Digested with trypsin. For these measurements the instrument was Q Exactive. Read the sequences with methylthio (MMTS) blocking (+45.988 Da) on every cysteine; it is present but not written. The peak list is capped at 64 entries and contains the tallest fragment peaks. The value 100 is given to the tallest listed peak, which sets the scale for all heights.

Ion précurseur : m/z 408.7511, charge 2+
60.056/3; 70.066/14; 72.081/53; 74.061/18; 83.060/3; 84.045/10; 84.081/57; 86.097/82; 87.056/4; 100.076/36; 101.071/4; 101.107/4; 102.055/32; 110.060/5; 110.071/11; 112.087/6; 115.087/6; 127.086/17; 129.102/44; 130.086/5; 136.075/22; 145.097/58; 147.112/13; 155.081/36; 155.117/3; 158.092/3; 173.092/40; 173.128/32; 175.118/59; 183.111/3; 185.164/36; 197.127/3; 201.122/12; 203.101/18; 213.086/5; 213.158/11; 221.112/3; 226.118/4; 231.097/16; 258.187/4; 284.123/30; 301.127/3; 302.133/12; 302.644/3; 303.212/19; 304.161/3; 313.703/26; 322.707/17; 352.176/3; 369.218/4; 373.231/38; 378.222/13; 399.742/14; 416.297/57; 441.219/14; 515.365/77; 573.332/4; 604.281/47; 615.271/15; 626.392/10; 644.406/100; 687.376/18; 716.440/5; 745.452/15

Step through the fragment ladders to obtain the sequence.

The precursor at m/z 408.7511 with charge 2+ has a neutral mass of 815.488 Da.

Here is the y series, read from the C-terminus and starting from water plus a proton (19.018):
y1 175.118: +156.100 = R
y2 303.212: +128.094 = K
y3 416.297: +113.085 = L/I
y4 515.365: +99.068 = V
y5 644.406: +129.041 = E
y6 745.452: +101.046 = T
The last y ion falls 71.04 short of MH+, which corresponds to A

b series, read from the N-terminus, starting from a proton (1.007):
b2 173.092: +172.085 = possibly A + T
b3 302.133: +129.041 = E

We match the spectrum to ATEVLKR, calculated mass 815.487 Da. The masses do not tell L from I, so that choice is not read from the ladders.

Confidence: 99%
Peaks accounted for: 644.406 y5, 86.097 immonium L/I, 515.365 y4, 175.118 y1, 145.097 a2, 84.081 immonium K-NH3, 416.297 y3, 72.081 immonium V, 173.092 b2, 373.231 y6^2+, 155.081 b2-H2O, 185.164 int VL-CO, 102.055 immonium E, 284.123 b3-H2O, 313.703 y5-H2O^2+, 303.212 y2, 74.061 immonium T, 203.101 int TE-CO, 322.707 y5^2+, 231.097 int TE, 745.452 y6, 399.742 prec-H2O^2+, 302.133 b3, 213.158 int VL, 626.392 y5-H2O, 84.045 immonium E-H2O, 112.087 immonium R-NH3, 213.086 int TE-H2O, 258.187 y4^2+, 101.107 immonium K, 158.092 y1-NH3